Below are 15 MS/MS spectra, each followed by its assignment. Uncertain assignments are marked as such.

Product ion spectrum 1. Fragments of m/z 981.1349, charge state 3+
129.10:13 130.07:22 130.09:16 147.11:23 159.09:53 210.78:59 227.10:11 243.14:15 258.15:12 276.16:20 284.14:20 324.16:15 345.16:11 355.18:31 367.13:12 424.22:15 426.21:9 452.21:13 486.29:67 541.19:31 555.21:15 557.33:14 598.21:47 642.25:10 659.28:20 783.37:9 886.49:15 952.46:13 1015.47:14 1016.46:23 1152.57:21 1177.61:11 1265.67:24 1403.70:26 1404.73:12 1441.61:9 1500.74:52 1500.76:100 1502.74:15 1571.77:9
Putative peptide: ANEC[+71.0371]GILEDPWAAPPEGAYDLTAPLEK
Chance of being right: 90%
Peak labels: 1500.76 = y14; 486.29 = y4; 159.09 = immonium W; 355.18 = int PWA; 1403.70 = y13; 147.11 = y1; 276.16 = y2; 659.28 = b6; 284.14 = int PW; 130.09 = y1-NH3; 886.49 = y8; 324.16 = int PPE; 243.14 = int LE; 557.33 = y5; 452.21 = int PPEGA; 129.10 = y1-H2O; 258.15 = y2-H2O; 1177.61 = y11; 345.16 = int C[+71.0371]GI; 227.10 = int PE; 642.25 = b6-NH3; 1571.77 = y15; 426.21 = int PWAA

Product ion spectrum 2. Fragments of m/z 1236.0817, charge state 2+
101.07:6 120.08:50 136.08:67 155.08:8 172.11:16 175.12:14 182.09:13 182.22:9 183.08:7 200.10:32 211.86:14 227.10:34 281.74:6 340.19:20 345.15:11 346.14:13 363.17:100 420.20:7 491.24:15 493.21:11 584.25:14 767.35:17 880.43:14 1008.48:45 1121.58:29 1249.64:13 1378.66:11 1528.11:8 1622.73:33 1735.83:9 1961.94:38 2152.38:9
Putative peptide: QAYFPEIEDEQLGALFEAAC[+71.0371]R
Chance of being right: 90%
Peak labels: 363.17 = b3; 136.08 = immonium Y; 120.08 = immonium F; 1008.48 = y9; 1961.94 = y17; 227.10 = int PE; 1622.73 = y14; 200.10 = b2; 1121.58 = y10; 340.19 = int PEI; 767.35 = y6; 172.11 = a2; 491.24 = y4; 880.43 = y7; 584.25 = int PEIED; 175.12 = y1; 182.09 = b2-H2O; 1249.64 = y11; 346.14 = b3-NH3; 493.21 = b4-NH3; 1378.66 = y12; 345.15 = b3-H2O; 1735.83 = y15; 420.20 = y3; 183.08 = b2-NH3; 101.07 = a1

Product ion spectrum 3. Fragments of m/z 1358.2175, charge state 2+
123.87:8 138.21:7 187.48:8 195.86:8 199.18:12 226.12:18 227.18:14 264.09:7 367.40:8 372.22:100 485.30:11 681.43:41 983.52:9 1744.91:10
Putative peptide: ILLEDFAAVYTQLEQGNEPVLPQK
Chance of being right: 60%
Peak labels: 372.22 = y3; 681.43 = y6; 226.12 = int PQ; 227.18 = b2; 199.18 = a2; 485.30 = y4

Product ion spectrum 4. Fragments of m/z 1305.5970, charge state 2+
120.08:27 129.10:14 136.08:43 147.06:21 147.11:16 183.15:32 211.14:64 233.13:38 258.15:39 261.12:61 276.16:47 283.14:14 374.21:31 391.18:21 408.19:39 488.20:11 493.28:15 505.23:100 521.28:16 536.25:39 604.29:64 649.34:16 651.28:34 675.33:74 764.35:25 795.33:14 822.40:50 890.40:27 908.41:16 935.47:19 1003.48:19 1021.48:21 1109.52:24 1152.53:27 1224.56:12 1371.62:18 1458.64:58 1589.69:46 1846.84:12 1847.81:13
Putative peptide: IPYFQDGSIMSFDC[+71.0371]LFAVNDEK
Chance of being right: 90%
Peak labels: 505.23 = y4; 675.33 = y6; 604.29 = y5; 211.14 = b2; 261.12 = int PY; 1458.64 = y12; 822.40 = y7; 276.16 = y2; 1589.69 = y13; 136.08 = immonium Y; 258.15 = y2-H2O; 536.25 = int PYFQ; 408.19 = int PYF; 233.13 = int PY-CO; 651.28 = int PYFQD; 183.15 = a2; 374.21 = b3; 890.40 = b8-H2O; 1152.53 = b10; 120.08 = immonium F; 764.35 = b6; 1109.52 = y9; 391.18 = y3; 1003.48 = b9-H2O; 935.47 = y8; 1371.62 = y11; 908.41 = b8; 147.11 = y1; 649.34 = b5; 521.28 = b4; 493.28 = a4; 129.10 = y1-H2O; 1224.56 = y10; 1846.84 = y16; 488.20 = y4-NH3

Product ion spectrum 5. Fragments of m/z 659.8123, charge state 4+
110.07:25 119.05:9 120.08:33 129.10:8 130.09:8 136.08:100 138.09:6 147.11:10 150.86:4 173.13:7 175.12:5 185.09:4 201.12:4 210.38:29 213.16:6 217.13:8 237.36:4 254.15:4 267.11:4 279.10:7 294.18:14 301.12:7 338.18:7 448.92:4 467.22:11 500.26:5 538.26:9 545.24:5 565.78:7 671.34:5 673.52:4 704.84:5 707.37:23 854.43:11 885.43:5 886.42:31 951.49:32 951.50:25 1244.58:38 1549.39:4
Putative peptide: SLHEAPNHIMNYYDPFDNALFK
Chance of being right: 99%
Peak labels: 136.08 = immonium Y; 1244.58 = b11; 120.08 = immonium F; 886.42 = b8; 110.07 = immonium H; 951.50 = y8; 707.37 = y6; 294.18 = y2; 467.22 = b4; 854.43 = y7; 147.11 = y1; 538.26 = b5; 130.09 = y1-NH3; 129.10 = y1-H2O; 338.18 = b3; 301.12 = int DNA; 279.10 = int YD; 173.13 = a2; 565.78 = b10++; 500.26 = b9++; 267.11 = int HE; 201.12 = b2

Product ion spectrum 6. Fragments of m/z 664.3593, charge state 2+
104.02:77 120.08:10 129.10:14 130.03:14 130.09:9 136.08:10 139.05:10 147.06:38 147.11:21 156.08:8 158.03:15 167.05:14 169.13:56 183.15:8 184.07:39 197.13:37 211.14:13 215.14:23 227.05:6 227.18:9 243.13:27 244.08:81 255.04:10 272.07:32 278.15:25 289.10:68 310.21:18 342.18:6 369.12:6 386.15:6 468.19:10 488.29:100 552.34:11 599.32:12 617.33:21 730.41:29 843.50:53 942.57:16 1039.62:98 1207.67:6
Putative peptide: C[+71.0371]NPVLLEPIMK
Chance of being right: 90%
Peak labels: 488.29 = y4; 1039.62 = y9; 289.10 = b2; 169.13 = int PV-CO; 843.50 = y7; 147.06 = a1; 197.13 = int PV; 272.07 = b2-NH3; 730.41 = y6; 243.13 = int LE; 278.15 = y2; 215.14 = int LE-CO; 147.11 = y1; 617.33 = y5; 310.21 = int PVL; 942.57 = y8; 129.10 = y1-H2O; 211.14 = int PI; 599.32 = y5-H2O; 552.34 = int PVLLE; 468.19 = b4-NH3; 130.09 = y1-NH3; 227.18 = int LL; 183.15 = int PI-CO; 342.18 = int PIM; 386.15 = b3; 369.12 = b3-NH3

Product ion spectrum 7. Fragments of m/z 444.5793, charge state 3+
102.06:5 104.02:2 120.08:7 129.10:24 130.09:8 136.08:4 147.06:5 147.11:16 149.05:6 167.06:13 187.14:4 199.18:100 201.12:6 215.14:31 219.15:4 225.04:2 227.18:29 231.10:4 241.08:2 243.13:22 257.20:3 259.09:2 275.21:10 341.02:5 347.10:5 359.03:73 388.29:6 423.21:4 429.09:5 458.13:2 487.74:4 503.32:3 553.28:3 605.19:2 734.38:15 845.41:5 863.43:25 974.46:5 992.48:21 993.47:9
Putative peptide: LLIEEGC[+71.0371]DIKK
Chance of being right: 90%
Peak labels: 199.18 = a2; 215.14 = int IE-CO; 227.18 = b2; 863.43 = y7; 129.10 = y1-H2O; 243.13 = int IE; 992.48 = y8; 147.11 = y1; 734.38 = y6; 275.21 = y2; 130.09 = y1-NH3; 388.29 = y3; 102.06 = immonium E; 974.46 = y8-H2O; 347.10 = int GC[+71.0371]D; 845.41 = y7-H2O; 423.21 = y7-H2O++; 231.10 = int EE-CO; 487.74 = y8-H2O++; 503.32 = y4; 553.28 = y9++; 257.20 = y2-H2O; 259.09 = int EE; 241.08 = int EE-H2O

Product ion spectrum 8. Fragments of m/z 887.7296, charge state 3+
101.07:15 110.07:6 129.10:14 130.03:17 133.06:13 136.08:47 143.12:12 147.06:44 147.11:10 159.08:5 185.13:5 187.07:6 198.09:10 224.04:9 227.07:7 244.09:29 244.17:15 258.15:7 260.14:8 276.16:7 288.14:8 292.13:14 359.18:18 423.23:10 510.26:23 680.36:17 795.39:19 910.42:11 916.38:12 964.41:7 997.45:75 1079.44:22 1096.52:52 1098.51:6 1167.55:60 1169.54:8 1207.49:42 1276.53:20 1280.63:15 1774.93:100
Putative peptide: DQDGNRETYQC[+71.0371]LAVSDDGLSFEK
Chance of being right: 90%
Peak labels: 997.45 = y9; 1167.55 = y11; 1096.52 = y10; 136.08 = immonium Y; 1207.49 = b10; 244.09 = b2; 510.26 = y4; 1079.44 = b9; 795.39 = y7; 359.18 = int C[+71.0371]LA; 680.36 = y6; 1280.63 = y12; 101.07 = immonium Q; 129.10 = y1-H2O; 292.13 = int YQ; 916.38 = b8; 910.42 = y8; 147.11 = y1; 423.23 = y3; 260.14 = int C[+71.0371]L-CO; 288.14 = int C[+71.0371]L; 276.16 = y2; 227.07 = b2-NH3; 258.15 = y2-H2O; 185.13 = int LA

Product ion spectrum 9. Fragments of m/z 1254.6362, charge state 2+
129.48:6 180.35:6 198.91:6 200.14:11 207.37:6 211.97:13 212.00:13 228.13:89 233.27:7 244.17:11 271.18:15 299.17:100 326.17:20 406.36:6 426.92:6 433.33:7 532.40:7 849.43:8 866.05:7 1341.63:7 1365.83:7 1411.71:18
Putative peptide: NLALPLDSAAMANLTYTSGTTGTPK
Chance of being right: 60%
Peak labels: 299.17 = b3; 228.13 = b2; 326.17 = int PLD; 1411.71 = y14; 271.18 = a3; 200.14 = a2; 244.17 = y2; 849.43 = y9

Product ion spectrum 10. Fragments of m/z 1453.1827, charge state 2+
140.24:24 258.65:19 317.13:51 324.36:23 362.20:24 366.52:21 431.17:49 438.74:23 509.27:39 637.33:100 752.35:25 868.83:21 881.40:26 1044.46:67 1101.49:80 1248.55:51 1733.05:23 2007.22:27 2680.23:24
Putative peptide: VNC[+71.0371]AALSENLLESELFGYEDGAFSGAK
Chance of being right: 90%
Peak labels: 637.33 = y7; 1101.49 = y11; 1044.46 = y10; 1248.55 = y12; 317.13 = int C[+71.0371]AA; 431.17 = int NC[+71.0371]AA; 509.27 = y5; 881.40 = y9; 752.35 = y8; 362.20 = y4

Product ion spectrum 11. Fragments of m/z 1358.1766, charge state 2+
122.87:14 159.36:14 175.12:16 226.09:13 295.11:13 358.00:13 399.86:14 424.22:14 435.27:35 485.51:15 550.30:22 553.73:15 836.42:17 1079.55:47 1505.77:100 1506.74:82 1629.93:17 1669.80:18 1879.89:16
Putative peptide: AQAGLFLAM(+15.99)QYPSEISGVTNADFLR
Chance of being right: 90%
Peak labels: 1505.77 = y14; 1079.55 = y10; 435.27 = y3; 550.30 = y4; 836.42 = y7; 175.12 = y1; 1879.89 = b18; 424.22 = b5-NH3

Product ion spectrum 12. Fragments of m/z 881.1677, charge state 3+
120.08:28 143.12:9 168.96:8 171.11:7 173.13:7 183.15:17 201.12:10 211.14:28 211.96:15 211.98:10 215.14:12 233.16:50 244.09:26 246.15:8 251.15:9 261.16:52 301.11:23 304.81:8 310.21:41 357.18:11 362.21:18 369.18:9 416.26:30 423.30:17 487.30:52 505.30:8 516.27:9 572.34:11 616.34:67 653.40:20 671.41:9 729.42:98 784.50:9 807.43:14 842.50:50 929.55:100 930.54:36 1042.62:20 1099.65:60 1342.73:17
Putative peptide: FLTPLVISDSLLNEGLSILEAGLRA
Chance of being right: 99%
Peak labels: 929.55 = y9; 729.42 = y7; 616.34 = y6; 1099.65 = y11; 487.30 = y5; 261.16 = b2; 842.50 = y8; 233.16 = a2; 310.21 = int PLV; 416.26 = y4; 211.14 = int PL; 120.08 = immonium F; 244.09 = int NE; 301.11 = int NEG; 1042.62 = y10; 653.40 = b6-H2O; 362.21 = b3; 423.30 = int PLVI; 1342.73 = y13; 183.15 = int PL-CO; 572.34 = b5; 357.18 = int LNE; 201.12 = int IS; 143.12 = int GL-CO; 671.41 = b6; 784.50 = b7; 246.15 = y2; 171.11 = int GL

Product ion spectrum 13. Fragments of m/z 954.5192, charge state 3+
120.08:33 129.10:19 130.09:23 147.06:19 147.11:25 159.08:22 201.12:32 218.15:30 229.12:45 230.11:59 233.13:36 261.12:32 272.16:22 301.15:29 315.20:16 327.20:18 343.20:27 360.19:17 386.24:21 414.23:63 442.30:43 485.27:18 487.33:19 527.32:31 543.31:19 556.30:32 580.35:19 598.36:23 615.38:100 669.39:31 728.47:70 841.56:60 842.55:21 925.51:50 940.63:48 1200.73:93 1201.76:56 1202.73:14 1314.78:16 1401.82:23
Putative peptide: TGAIAIAAITSC[+71.0371]TNTSNPYVLIGAGLVAK
Chance of being right: 90%
Peak labels: 615.38 = y7; 1200.73 = y12; 728.47 = y8; 414.23 = b5; 841.56 = y9; 230.11 = b3; 940.63 = y10; 233.13 = int PY-CO; 201.12 = y2-NH3; 261.12 = int PY; 527.32 = b6; 669.39 = b8; 218.15 = y2; 343.20 = b4; 147.11 = y1; 598.36 = b7; 130.09 = y1-NH3; 1401.82 = y14; 159.08 = b2; 386.24 = a5; 487.33 = y5; 129.10 = y1-H2O; 580.35 = b7-H2O; 327.20 = int AIAA; 360.19 = int PYV; 315.20 = a4; 1314.78 = y13

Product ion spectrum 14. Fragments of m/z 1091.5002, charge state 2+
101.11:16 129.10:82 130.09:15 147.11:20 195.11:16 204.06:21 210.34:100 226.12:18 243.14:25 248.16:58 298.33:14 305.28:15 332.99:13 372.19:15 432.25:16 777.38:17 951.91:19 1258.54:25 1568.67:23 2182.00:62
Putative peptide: KNELEYFESMYEEEITK
Chance of being right: 90%
Peak labels: 129.10 = y1-H2O; 2182.00 = p; 248.16 = y2; 1258.54 = y10; 243.14 = b2; 1568.67 = y12; 147.11 = y1; 226.12 = b2-NH3; 777.38 = b6; 101.11 = a1; 372.19 = b3; 130.09 = y1-NH3

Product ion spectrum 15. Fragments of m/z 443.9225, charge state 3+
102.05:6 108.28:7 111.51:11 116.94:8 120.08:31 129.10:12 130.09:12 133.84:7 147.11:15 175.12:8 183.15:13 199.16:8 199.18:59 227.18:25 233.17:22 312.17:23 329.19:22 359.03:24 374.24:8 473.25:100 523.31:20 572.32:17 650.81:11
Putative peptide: ILFIGDVVGSPGR
Chance of being right: 99%
Peak labels: 473.25 = y5; 199.18 = a2; 120.08 = immonium F; 227.18 = b2; 312.17 = y3-NH3; 329.19 = y3; 572.32 = y6; 175.12 = y1; 374.24 = b3

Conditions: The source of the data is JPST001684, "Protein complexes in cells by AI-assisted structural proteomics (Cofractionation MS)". This sample is of Bacillus subtilis subsp. subtilis str. 168 origin. For digestion, trypsin was used. Spectra were acquired on Q Exactive.